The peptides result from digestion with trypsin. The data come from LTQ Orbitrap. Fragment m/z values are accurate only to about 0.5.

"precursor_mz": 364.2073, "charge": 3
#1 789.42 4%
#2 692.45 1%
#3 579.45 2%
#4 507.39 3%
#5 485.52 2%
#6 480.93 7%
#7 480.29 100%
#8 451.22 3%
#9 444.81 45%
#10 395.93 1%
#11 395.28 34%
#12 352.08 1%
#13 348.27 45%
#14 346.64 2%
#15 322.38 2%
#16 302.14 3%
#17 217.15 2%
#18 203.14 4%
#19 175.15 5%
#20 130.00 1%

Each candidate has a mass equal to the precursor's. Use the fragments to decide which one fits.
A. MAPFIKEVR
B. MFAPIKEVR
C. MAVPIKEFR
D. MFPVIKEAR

MAVPIKEFR (C).

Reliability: 0.99
Fragment matches: b2 (203.14), b3 (302.14), y5 2+ (346.64), y6 2+ (395.28), y7 2+ (444.81), y3 (451.22), y8 2+ (480.29), y4 (579.45), y5 (692.45), y6 (789.42)